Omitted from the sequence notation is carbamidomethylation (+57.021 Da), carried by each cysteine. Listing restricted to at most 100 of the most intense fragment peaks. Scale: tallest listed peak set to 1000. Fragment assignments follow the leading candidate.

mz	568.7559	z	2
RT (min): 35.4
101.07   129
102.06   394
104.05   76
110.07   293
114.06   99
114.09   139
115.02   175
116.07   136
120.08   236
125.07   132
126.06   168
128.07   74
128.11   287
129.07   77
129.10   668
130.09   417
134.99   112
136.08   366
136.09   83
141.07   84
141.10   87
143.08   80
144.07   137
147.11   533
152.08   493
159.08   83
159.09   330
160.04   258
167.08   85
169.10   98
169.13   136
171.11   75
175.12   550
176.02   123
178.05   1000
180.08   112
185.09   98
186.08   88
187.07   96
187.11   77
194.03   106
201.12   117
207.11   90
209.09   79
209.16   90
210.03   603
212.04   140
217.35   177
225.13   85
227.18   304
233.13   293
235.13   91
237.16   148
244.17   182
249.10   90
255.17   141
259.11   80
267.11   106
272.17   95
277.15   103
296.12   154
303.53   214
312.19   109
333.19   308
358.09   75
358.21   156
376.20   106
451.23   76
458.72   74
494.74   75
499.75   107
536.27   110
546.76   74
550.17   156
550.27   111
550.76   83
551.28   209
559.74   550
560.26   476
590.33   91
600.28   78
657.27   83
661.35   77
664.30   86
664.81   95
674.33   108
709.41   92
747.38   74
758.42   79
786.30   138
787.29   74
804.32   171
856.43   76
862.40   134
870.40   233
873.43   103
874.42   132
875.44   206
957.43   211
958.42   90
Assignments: y1+ +K (147.11), y2+ +W (333.19), y7+ (870.40), y8+ +S (957.43), b1+ +[Acetyl]-H (180.08), b2+ +S (267.11), b7+ (804.32), y1-H2O+ (129.10), y1-NH3+ (130.09), b2-H2O+ (249.10), b6-H2O+ (657.27), b7-H2O+ (786.30), a1+ (152.08), p-H2O++ (559.74), immonium E (102.06), immonium H (110.07), immonium Y (136.08), immonium W (159.09)
Putative peptide: [Acetyl]-HSGYTSEWK, medium
Observed mass: 1135.497 Da

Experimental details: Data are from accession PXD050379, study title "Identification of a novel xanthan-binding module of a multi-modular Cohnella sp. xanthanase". The sample was obtained from Cohnella sp. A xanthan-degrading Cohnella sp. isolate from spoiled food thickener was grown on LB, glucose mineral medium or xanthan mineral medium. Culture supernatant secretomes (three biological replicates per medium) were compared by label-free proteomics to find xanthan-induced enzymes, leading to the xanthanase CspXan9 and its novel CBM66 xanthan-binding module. Sample details: strain: 56 VKM B-36720; genome: JAZDQE000000000; material: culture supernatant (secretome); extract: in-gel tryptic digest. Protein digestion was performed with trypsin. Note that the data were acquired on Q Exactive HF with HCD fragmentation.